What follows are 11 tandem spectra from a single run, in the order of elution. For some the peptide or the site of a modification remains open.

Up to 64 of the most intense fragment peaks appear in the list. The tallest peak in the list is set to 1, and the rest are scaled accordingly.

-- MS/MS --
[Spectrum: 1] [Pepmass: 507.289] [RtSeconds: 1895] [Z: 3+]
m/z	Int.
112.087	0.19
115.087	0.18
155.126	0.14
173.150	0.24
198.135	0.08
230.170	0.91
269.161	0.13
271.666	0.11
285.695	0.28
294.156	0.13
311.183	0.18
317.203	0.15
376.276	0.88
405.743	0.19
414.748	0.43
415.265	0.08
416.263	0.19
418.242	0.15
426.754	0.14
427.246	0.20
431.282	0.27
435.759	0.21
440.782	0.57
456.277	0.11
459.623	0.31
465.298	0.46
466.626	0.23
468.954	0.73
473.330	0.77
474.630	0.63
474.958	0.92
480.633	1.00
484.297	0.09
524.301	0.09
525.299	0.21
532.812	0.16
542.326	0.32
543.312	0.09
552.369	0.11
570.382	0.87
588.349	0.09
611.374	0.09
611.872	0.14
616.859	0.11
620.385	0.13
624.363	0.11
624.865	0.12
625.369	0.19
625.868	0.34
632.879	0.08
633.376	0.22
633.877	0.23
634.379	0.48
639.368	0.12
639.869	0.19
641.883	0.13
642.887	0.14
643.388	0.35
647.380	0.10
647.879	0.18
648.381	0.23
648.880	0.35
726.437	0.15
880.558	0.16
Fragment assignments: 376.28 = y1 +K(tmt), 473.33 = y2 +P, 570.38 = y3 +P, 285.70 = y3++, 880.56 = y6 +PGR, 440.78 = y6++, 317.20 = b1 +(tmt)-S, 552.37 = y3-H2O, 456.28 = b2-NH3, 542.33 = b3-H3PO4, 271.67 = b3-H3PO4++, 426.75 = b6-H3PO4++, 474.63 = parent-H3PO4+++, 311.18 = internal PGR, 112.09 = immonium R-NH3, 230.17 = whole tag
Leading candidate: (tmt)-SRS(ph)PGRPPK(tmt) (confidence 99%)
PTMs: a TMT 6/10/11-plex tag on the N-terminus, phosphorylation on S3 and a TMT 6/10/11-plex tag on K9
Elemental formula: C57[13C]8H113N18[15N]2O19P
Cleavages seen: 5 of 8
Residues whose order the peaks leave open: R2-S3, P4-R6

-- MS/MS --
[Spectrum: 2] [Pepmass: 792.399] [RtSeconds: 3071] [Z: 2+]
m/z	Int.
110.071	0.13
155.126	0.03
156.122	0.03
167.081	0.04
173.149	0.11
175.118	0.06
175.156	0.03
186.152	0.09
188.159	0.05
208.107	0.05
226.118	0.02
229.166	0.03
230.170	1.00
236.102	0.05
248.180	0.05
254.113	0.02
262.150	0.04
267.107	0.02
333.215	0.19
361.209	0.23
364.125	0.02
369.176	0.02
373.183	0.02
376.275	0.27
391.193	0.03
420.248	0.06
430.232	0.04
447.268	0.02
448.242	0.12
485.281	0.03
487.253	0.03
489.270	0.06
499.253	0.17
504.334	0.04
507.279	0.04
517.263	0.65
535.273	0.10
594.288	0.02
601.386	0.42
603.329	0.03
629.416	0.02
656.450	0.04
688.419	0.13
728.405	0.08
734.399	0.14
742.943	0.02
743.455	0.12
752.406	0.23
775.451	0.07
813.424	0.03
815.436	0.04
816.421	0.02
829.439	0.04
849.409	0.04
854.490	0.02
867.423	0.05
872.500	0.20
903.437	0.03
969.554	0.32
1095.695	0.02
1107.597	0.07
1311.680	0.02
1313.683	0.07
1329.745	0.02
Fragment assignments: 376.28 = y1 +K(tmt), 504.33 = y2 +Q, 601.39 = y3 +P, 688.42 = y4 +S, 775.45 = y5 +S, 872.50 = y6 +P, 969.55 = y7 +P, 485.28 = y7++, 361.21 = b1 +(tmt)-M, 448.24 = b2 +S, 854.49 = y6-H2O, 430.23 = b2-H2O, 517.26 = b3-H3PO4, 333.22 = a1, 420.25 = a2, 226.12 = internal PQ, 369.18 = internal PPSS, 594.29 = internal PPSSPQ, 230.17 = whole tag
Leading candidate: (tmt)-MSS(ph)PPSSPQK(tmt) (confidence 99%)
PTMs: a TMT 6/10/11-plex tag on the N-terminus, phosphorylation on S3 and a TMT 6/10/11-plex tag on K10
Elemental formula: C59[13C]8H113N14[15N]2O23PS
Cleavages seen: 9 of 9
Residues whose order the peaks leave open: none

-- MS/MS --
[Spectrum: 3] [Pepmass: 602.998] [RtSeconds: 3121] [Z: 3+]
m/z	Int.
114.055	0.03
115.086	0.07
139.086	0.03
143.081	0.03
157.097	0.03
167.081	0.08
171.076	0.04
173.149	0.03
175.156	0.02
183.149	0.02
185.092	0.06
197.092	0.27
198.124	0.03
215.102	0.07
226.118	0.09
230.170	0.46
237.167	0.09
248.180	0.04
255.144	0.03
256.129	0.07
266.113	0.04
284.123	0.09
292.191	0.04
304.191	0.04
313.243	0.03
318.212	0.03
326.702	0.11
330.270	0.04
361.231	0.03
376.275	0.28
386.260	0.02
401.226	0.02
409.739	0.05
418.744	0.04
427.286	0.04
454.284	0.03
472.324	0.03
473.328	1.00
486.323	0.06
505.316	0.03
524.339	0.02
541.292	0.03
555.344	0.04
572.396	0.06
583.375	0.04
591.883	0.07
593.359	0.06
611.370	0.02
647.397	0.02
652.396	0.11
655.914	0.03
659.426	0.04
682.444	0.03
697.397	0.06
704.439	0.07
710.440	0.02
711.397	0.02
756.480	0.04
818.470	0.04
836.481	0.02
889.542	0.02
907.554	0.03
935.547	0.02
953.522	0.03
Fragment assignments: 376.28 = y1 +K(tmt), 473.33 = y2 +P, 237.17 = y2++, 572.40 = y3 +V, 659.43 = y4 +S, 756.48 = y5 +P, 114.06 = b1 +(ac)-A, 215.10 = b2 +T, 591.88 = y7-H3PO4++, 655.91 = y8-H3PO4++, 704.44 = y9-H3PO4++, 197.09 = b2-H2O, 284.12 = b3-H2O, 953.52 = b7-H3PO4, 157.10 = internal SP-CO, 167.08 = internal SP-H2O, 185.09 = internal SP, 198.12 = internal PQ-CO, 226.12 = internal PQ, 486.32 = internal QK(tmt), 583.38 = internal PQK(tmt), 230.17 = whole tag
Leading candidate: (ac)-ATSPQK(tmt)S(ph)PSVPK(tmt) (confidence 99%)
PTMs: acetylation on the N-terminus, a TMT 6/10/11-plex tag on K6, phosphorylation on S7 and a TMT 6/10/11-plex tag on K12
Elemental formula: C71[13C]8H134N17[15N]2O26P
Cleavages seen: 7 of 11
Residues whose order the peaks leave open: S3-S7

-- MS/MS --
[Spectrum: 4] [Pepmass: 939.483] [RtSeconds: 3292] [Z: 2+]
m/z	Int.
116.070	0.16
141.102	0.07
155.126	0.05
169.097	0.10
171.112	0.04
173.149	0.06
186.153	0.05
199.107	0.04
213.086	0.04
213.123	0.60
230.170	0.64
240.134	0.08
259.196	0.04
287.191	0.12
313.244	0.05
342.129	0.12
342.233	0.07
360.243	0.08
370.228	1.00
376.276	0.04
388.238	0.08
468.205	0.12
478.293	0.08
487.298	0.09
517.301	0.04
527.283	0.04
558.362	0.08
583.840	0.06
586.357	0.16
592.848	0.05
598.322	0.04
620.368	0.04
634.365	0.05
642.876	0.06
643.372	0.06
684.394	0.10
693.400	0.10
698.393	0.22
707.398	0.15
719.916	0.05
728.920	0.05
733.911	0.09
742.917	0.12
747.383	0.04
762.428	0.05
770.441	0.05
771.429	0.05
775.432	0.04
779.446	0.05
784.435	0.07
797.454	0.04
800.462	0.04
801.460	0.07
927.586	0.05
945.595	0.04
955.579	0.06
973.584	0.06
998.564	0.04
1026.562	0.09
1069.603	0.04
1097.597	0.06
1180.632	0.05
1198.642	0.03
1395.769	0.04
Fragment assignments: 116.07 = y1 +P, 213.12 = y2 +P, 287.19 = b1 +(tmt)-G, 468.21 = b2 +T(ph), 747.38 = b9++, 370.23 = b2-H3PO4, 598.32 = b4-H3PO4, 955.58 = b5-H3PO4, 583.84 = b7-H3PO4++, 634.37 = b8-H3PO4++, 1395.77 = b9-H3PO4, 698.39 = b9-H3PO4++, 733.91 = b10-H3PO4++, 784.44 = b11-H3PO4++, 259.20 = a1, 171.11 = internal TP-CO, 199.11 = internal TP, 586.36 = internal PMK(tmt), 797.45 = internal PMK(tmt)PN, 230.17 = whole tag
Leading candidate: (tmt)-GT(ph)PMK(tmt)PNTQATPP (confidence 98%)
PTMs: a TMT 6/10/11-plex tag on the N-terminus, phosphorylation on T2 and a TMT 6/10/11-plex tag on K5
Elemental formula: C73[13C]8H135N18[15N]2O26PS
Cleavages seen: 5 of 12
Residues whose order the peaks leave open: P3-Q9, A10-T11

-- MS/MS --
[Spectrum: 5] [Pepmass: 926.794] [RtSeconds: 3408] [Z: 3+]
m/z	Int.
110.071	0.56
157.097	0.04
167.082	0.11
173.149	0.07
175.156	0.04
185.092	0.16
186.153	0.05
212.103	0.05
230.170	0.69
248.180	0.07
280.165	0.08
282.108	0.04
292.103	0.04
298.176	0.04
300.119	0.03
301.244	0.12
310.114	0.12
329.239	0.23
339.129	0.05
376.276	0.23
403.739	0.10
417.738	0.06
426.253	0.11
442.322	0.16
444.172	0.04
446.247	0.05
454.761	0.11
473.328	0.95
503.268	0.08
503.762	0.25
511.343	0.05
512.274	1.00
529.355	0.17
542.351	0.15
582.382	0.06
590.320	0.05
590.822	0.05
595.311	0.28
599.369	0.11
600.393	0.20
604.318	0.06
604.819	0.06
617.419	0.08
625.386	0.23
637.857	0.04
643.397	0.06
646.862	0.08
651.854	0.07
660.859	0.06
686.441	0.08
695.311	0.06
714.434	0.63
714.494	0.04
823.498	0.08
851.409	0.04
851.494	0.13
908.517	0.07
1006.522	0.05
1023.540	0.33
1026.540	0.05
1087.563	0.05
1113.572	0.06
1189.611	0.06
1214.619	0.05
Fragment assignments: 376.28 = y1 +K(tmt), 473.33 = y2 +P, 329.24 = b1 +(tmt)-V, 442.32 = b2 +L, 529.36 = b3 +S, 600.39 = b4 +A, 714.43 = b5 +N, 851.49 = b6 +H, 426.25 = b6++, 908.52 = b7 +G, 454.76 = b7++, 1023.54 = b8 +D, 512.27 = b8++, 604.32 = b10++ +PS, 660.86 = b11++ +I, 542.35 = y3-H3PO4, 643.40 = y4-H3PO4, 511.34 = b3-H2O, 582.38 = b4-H2O, 417.74 = b6-NH3++, 446.25 = b7-NH3++, 1006.52 = b8-NH3, 503.27 = b8-H2O++, 503.76 = b8-NH3++, 1189.61 = b10-H2O, 595.31 = b10-H2O++, 651.85 = b11-H2O++, 301.24 = a1, 686.44 = a5, 823.50 = a6, 157.10 = internal PS-CO, 167.08 = internal PS-H2O, 185.09 = internal PS, 280.17 = internal PSI-H2O, 282.11 = internal DPS-H2O, 298.18 = internal PSI, 300.12 = internal DPS, 310.11 = internal HGD, 110.07 = immonium H, 230.17 = whole tag, 604.82 = b10++ 13C
Leading candidate: (tmt)-VLSANHGDPSIQTSGSEQTS(ph)PK(tmt) (confidence 98%)
PTMs: a TMT 6/10/11-plex tag on the N-terminus, phosphorylation on S20 and a TMT 6/10/11-plex tag on K22
Elemental formula: C108[13C]8H191N30[15N]2O44P
Cleavages seen: 12 of 21
Residues whose order the peaks leave open: P9-S10, Q12-S20

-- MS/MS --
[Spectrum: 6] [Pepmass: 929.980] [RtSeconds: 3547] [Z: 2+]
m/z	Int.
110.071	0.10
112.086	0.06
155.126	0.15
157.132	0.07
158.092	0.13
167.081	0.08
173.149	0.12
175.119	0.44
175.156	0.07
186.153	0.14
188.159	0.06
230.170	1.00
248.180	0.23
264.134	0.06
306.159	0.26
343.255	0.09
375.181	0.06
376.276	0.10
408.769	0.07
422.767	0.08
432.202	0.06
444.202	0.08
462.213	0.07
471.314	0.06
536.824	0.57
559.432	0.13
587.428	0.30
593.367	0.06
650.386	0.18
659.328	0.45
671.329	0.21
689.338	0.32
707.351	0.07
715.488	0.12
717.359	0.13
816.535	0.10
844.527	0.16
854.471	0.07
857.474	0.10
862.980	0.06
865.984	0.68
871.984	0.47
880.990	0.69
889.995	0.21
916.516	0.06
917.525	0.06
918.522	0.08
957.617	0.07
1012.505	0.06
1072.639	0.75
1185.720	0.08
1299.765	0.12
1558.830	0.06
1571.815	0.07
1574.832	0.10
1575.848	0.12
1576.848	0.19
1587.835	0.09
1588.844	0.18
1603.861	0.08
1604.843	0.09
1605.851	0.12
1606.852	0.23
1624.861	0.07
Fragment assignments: 175.12 = y1 +R, 306.16 = y2 +M, 587.43 = b1 +(tmt)-K(tmt), 715.49 = b2 +Q, 844.53 = b3 +E, 957.62 = b4 +L, 1072.64 = b5 +D, 536.82 = b5++, 1185.72 = b6 +L, 593.37 = b6++, 1299.77 = b7 +N, 650.39 = b7++, 158.09 = y1-NH3, 375.18 = y3-H3PO4, 462.21 = y4-H3PO4, 689.34 = y6-H3PO4, 559.43 = a1, 816.54 = a3, 880.99 = parent-H3PO4++, 112.09 = immonium R-NH3, 230.17 = whole tag
Leading candidate: (tmt)-K(tmt)QELDLNSS(ph)MR (confidence 90%); alternatively (tmt)-K(tmt)QELDLNS(ph)SMR (confidence 5%)
The doubt is over which residue is modified.
PTMs: a TMT 6/10/11-plex tag on the N-terminus, a TMT 6/10/11-plex tag on K1 and phosphorylation on S9
Elemental formula: C69[13C]8H134N19[15N]2O27PS
Cleavages seen: 9 of 10
Residues whose order the peaks leave open: S8-S9

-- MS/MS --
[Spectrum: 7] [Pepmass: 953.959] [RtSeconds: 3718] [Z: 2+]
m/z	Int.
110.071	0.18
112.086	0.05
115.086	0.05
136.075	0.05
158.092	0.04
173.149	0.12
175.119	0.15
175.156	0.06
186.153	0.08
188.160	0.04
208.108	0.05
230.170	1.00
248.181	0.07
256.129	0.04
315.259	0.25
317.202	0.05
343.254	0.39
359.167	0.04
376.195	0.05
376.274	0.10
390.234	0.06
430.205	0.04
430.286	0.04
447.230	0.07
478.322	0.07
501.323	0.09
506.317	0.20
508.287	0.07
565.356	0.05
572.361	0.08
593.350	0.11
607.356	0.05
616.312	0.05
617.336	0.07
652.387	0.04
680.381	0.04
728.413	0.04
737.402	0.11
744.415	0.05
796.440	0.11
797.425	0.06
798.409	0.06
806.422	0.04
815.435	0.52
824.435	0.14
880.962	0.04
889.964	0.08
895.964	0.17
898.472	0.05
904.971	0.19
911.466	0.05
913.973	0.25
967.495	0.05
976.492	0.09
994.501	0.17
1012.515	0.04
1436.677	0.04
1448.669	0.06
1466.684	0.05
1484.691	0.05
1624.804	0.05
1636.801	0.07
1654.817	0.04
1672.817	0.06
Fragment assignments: 175.12 = y1 +R, 376.20 = y4 +GGS, 447.23 = y5 +A, 617.34 = y7 +GL, 815.44 = y9 +PT, 343.25 = b1 +(tmt)-L, 506.32 = b2 +Y, 593.35 = b3 +S, 680.38 = b4 +S, 737.40 = b5 +G, 824.44 = b6 +S, 911.47 = b7 +S, 158.09 = y1-NH3, 359.17 = y4-NH3, 430.21 = y5-NH3, 797.43 = y9-H2O, 798.41 = y9-NH3, 898.47 = y10-H3PO4, 1466.68 = y16-H3PO4, 806.42 = b6-H2O, 994.50 = b8-H3PO4, 315.26 = a1, 478.32 = a2, 565.36 = a3, 652.39 = a4, 796.44 = a6, 904.97 = parent-H3PO4++, 256.13 = internal PTG, 112.09 = immonium R-NH3, 136.08 = immonium Y, 230.17 = whole tag
Leading candidate: (tmt)-LYSSGSST(ph)PTGLAGGSR (confidence 98%)
PTMs: a TMT 6/10/11-plex tag on the N-terminus and phosphorylation on T8
Elemental formula: C74[13C]4H129N21[15N]O31P
Cleavages seen: 12 of 16
Residues whose order the peaks leave open: P9-T10, G11-L12, G14-S16

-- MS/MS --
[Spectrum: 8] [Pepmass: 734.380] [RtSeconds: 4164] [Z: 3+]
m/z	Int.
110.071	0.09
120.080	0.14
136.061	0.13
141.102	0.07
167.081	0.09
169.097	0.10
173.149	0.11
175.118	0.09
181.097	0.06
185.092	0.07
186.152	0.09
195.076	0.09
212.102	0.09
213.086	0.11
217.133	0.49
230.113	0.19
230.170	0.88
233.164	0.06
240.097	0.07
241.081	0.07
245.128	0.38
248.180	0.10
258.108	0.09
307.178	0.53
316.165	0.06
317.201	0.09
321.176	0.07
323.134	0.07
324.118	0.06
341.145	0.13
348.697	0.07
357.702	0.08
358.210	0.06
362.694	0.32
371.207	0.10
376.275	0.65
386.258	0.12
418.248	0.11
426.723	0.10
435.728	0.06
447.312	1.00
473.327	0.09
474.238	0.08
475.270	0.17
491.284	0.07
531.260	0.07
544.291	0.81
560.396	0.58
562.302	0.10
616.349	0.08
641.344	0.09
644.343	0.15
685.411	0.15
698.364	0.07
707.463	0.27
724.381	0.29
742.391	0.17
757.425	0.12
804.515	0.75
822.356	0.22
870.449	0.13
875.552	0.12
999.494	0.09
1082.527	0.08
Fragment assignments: 376.28 = y1 +K(tmt), 447.31 = y2 +A, 560.40 = y3 +I, 707.46 = y4 +F, 804.52 = y5 +P, 875.55 = y6 +A, 317.20 = b1 +(tmt)-S, 418.25 = b2 +T, 475.27 = b3 +G, 544.29 = b4-H3PO4, 641.34 = b5-H3PO4, 742.39 = b6-H3PO4, 822.36 = b6-H2O, 870.45 = b7-H3PO4, 999.49 = b8-H3PO4, 141.10 = internal AP-CO, 169.10 = internal AP, 212.10 = internal TQ-H2O, 217.13 = internal PF-CO, 230.11 = internal TQ, 240.10 = internal QE-H2O, 245.13 = internal PF, 258.11 = internal QE, 316.17 = internal APF, 358.21 = internal PFI, 120.08 = immonium F, 230.17 = whole tag
Leading candidate: (tmt)-STGS(ph)PTQETQAPFIAK(tmt) (confidence 95%)
PTMs: a TMT 6/10/11-plex tag on the N-terminus, phosphorylation on S4 and a TMT 6/10/11-plex tag on K16
Elemental formula: C88[13C]8H156N21[15N]2O33P
Cleavages seen: 9 of 15
Residues whose order the peaks leave open: S4-Q10

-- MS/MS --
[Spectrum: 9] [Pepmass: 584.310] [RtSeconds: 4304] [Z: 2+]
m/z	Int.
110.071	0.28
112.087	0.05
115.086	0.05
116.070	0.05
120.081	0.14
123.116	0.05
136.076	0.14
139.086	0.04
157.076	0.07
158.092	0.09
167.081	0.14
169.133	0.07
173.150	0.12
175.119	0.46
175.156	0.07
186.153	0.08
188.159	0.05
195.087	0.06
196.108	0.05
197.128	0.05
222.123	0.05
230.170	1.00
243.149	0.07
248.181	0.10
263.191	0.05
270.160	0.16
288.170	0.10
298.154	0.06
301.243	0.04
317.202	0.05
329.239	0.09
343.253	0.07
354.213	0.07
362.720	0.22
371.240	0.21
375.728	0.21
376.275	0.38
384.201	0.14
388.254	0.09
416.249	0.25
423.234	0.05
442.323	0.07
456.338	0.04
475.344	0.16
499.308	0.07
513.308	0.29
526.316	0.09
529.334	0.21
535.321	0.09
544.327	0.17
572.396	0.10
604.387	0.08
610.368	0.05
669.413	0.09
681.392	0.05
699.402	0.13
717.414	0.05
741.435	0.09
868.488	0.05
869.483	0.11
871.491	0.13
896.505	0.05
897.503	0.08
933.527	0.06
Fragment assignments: 175.12 = y1 +R, 371.24 = y3 +PV, 416.25 = b1 +(tmt)-W, 529.33 = b2 +L, 158.09 = y1-NH3, 354.21 = y3-NH3, 699.40 = b4-H3PO4, 388.25 = a1, 535.32 = parent-H3PO4++, 112.09 = immonium R-NH3, 230.17 = whole tag
Leading candidate: (tmt)-WLTS(ph)PVR (confidence 85%); alternatively (tmt)-WLT(ph)SPVR (confidence 5%)
The doubt is over which residue is modified.
PTMs: a TMT 6/10/11-plex tag on the N-terminus and phosphorylation on S4
Elemental formula: C48[13C]4H84N12[15N]O15P
Cleavages seen: 4 of 6
Residues whose order the peaks leave open: T3-S4, P5-V6

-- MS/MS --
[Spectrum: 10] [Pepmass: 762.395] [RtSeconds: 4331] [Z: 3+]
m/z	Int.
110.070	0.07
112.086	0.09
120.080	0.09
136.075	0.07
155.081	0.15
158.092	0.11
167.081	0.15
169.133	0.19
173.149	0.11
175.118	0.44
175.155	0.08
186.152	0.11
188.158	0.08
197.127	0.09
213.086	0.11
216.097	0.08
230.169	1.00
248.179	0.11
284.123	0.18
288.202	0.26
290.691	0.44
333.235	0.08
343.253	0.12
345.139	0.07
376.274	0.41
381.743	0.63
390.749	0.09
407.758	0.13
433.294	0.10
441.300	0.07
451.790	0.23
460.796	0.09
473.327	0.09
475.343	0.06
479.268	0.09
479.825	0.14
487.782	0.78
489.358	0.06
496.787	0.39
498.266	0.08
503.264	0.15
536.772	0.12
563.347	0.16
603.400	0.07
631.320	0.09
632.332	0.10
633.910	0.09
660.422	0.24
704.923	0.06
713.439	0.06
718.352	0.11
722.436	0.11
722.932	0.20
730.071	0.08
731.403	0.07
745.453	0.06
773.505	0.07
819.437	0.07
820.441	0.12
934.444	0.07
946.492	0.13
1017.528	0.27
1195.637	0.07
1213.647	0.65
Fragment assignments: 376.27 = y1 +K(tmt), 475.34 = y2 +V, 603.40 = y4 +GA, 660.42 = y5 +G, 773.51 = y6 +I, 503.26 = b3 +(tmt)-SAD, 631.32 = b5 +AG, 718.35 = b6 +S, 934.44 = b8-H3PO4, 120.08 = immonium F, 230.17 = whole tag
Leading candidate: (tmt)-SADAGSFS(ph)PTPGQIGGAVK(tmt) (confidence 70%); alternatively (tmt)-SADAGSFSPT(ph)PGQIGGAVK(tmt) (confidence 20%)
The doubt is over which residue is modified.

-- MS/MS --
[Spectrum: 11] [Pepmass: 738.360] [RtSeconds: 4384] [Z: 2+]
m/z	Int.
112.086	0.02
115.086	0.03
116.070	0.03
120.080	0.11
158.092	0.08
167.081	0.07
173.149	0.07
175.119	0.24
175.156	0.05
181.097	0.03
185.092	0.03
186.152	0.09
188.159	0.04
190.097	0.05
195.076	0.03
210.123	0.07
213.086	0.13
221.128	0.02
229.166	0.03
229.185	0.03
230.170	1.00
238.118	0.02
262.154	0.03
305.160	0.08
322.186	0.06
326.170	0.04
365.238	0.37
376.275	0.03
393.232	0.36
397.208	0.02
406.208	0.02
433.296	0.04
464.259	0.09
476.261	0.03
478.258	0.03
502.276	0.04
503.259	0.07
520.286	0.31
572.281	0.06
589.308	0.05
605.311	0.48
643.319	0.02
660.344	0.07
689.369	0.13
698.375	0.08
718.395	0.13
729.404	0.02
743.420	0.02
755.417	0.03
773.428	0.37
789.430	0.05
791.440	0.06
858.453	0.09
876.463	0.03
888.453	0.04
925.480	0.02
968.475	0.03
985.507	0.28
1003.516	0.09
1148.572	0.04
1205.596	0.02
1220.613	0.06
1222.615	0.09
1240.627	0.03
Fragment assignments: 175.12 = y1 +R, 322.19 = y2 +F, 520.29 = y4 +PT, 393.23 = b1 +(tmt)-Y, 605.31 = b3 +PD, 718.40 = b4 +I, 789.43 = b5 +A, 158.09 = y1-NH3, 305.16 = y2-NH3, 406.21 = y3-NH3, 502.28 = y4-H2O, 503.26 = y4-NH3, 589.31 = y5-H3PO4, 660.34 = y6-H3PO4, 773.43 = y7-H3PO4, 888.45 = y8-H3PO4, 985.51 = y9-H3PO4, 858.45 = b6-H3PO4, 365.24 = a1, 689.37 = parent-H3PO4++, 185.09 = internal PD-CO, 213.09 = internal PD, 326.17 = internal PDI, 397.21 = internal PDIA, 112.09 = immonium R-NH3, 120.08 = immonium F, 230.17 = whole tag
Leading candidate: (tmt)-YPDIAS(ph)PTFR (confidence 99%)
PTMs: a TMT 6/10/11-plex tag on the N-terminus and phosphorylation on S6
Elemental formula: C62[13C]4H100N14[15N]O21P
Cleavages seen: 7 of 9
Residues whose order the peaks leave open: P2-D3, P7-T8

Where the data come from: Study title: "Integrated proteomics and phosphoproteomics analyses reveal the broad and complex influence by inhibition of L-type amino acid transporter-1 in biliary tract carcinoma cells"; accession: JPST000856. The sample was prepared from Homo sapiens. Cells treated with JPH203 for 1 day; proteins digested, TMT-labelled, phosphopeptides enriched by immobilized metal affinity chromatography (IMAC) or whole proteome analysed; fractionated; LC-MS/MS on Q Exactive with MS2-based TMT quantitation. Sample details: strain: HuCCT1; material: biliary tract cancer cells; extract: IMAC phosphopeptide enrichment. Protein cleavage by trypsin. Mass spectrometer: Q Exactive.